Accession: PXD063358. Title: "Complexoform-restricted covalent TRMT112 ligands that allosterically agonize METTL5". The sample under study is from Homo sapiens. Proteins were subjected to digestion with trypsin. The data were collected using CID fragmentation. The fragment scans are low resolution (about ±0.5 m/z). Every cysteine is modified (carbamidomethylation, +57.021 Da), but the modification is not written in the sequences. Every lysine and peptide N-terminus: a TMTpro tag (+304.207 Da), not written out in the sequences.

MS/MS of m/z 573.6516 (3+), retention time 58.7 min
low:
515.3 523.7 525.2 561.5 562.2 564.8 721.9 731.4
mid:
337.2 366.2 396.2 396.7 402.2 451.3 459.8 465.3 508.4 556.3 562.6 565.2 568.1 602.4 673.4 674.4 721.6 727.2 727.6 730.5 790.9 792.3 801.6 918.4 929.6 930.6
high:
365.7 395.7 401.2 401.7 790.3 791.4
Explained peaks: 451.3: y3 +EM(+15.99)R, 790.3: y6 +PIE, 395.7: y6++, 918.4: y7 +Q, 459.8: y7++, 523.7: y9++ +GA, 602.4: b3 +AIL, 673.4: b4 +A, 730.5: b5 +G, 801.6: b6 +A, 401.2: b6++, 929.6: b7 +Q, 465.3: b7++, 562.2: y4-H2O, 561.5: b9-H2O++, 568.1: prec-H2O+++, 674.4: b4 13C, 731.4: b5 13C, 930.6: b7 13C
Top hit: AILAGAQPIEEM(+15.99)R
Assignment confidence: 0.99
Other contenders: n/a
Modifications: oxidation on M12
Cleavages seen: 6 of 12
Protein match: Cytoskeleton-associated protein 2 (CKAP2, Q8WWK9)
Position in protein: 487-499